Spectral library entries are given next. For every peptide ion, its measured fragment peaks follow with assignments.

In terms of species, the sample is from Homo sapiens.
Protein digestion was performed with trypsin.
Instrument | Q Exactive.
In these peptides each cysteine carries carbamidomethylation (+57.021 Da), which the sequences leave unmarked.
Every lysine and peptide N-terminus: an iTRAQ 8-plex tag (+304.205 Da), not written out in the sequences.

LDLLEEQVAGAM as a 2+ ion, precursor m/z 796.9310
101.0714|12.22 (immonium Q)
102.0554|14.42 (immonium E)
104.0532|25.53 (immonium M)
110.0717|14.30
129.0661|7.89
129.1029|7.85
132.0809|7.62
133.0857|9.06
136.0753|42.90
139.0868|8.05
141.0935|21.10
141.1032|12.56
143.1012|26.26
145.1001|13.79
145.1103|11.13
147.1094|12.41
150.0584|11.13 (y1)
157.0975|8.85
159.0920|11.03
159.1035|9.44
160.0877|44.56
162.0947|28.60
163.0980|34.88
163.1106|7.68
166.1017|8.12
171.0761|10.28
175.1196|12.67
183.1488|11.55
201.1238|13.25
201.1832|52.17
203.1838|31.38
211.1446|8.67
212.1031|10.25
213.0874|11.09
215.1208|7.70
219.1933|38.59
221.0965|7.79 (y2)
221.1946|11.18
240.0999|7.30
241.0818|8.58
253.0795|31.82
255.0860|100.00
257.0924|40.54
259.0928|95.41
274.6888|7.99
279.1501|12.20
284.1273|7.22
305.2102|28.80 (whole tag)
355.1972|7.21
390.3029|10.07 (a1)
409.2188|8.91
418.2933|66.25 (b1)
420.2361|7.32
451.3150|40.79
533.3237|28.28 (b2)
548.3677|26.98
552.3651|10.09
565.3566|10.65
623.3557|7.62
646.4045|26.79 (b3)
759.4854|9.81 (b4)
888.5393|20.82 (b5)
1017.5906|13.51 (b6)
1066.5863|7.72
P(correct): 99%